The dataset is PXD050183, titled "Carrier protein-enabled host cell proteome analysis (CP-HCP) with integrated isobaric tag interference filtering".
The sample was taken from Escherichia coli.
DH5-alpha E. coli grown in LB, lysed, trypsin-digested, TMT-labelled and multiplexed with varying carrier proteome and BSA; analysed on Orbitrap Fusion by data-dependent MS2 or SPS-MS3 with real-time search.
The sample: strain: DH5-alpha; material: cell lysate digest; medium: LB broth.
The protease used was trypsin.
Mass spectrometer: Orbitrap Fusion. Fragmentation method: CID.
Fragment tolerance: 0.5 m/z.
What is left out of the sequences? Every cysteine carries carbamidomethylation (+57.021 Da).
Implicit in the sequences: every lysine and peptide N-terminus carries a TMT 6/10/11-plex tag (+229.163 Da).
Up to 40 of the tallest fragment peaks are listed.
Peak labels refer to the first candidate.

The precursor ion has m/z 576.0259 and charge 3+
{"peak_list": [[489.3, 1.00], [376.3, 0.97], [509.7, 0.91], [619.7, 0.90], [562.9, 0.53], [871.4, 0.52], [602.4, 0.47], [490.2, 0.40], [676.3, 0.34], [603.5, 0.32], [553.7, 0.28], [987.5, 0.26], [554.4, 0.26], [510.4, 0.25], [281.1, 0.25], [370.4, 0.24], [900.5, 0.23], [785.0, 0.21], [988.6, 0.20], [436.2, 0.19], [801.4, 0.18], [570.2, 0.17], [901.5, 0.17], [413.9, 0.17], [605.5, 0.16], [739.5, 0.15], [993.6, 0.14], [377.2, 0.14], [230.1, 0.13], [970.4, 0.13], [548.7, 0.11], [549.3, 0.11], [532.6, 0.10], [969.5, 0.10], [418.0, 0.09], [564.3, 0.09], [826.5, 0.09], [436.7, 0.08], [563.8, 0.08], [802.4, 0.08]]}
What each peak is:
- 376.3: y_1 +K
- 489.3: y_2 +L
- 602.4: y_3 +L
- 739.5: y_4 +H
- 370.4: y_4^2+
- 826.5: y_5 +S
- 413.9: y_5^2+
- 801.4: b_5
- 900.5: b_6 +V
- 987.5: b_7 +S
- 562.9: b_8^2+ +H
- 619.7: b_9^2+ +L
- 676.3: b_10^2+ +L
- 969.5: b_7-H2O
- 377.2: y_1 iso1
- 490.2: y_2 iso1
- 802.4: b_5 iso1
- 901.5: b_6 iso1
- 988.6: b_7 iso1
Putative peptide: VEETLVSHLLK (99%)
Monoisotopic mass: 1725.0442 Da; Precursor error: +6.7 ppm; Intensity explained: 59%; Species: Escherichia coli; Termini: one end was not made by the enzyme; Stretches of unproven order: V1-L5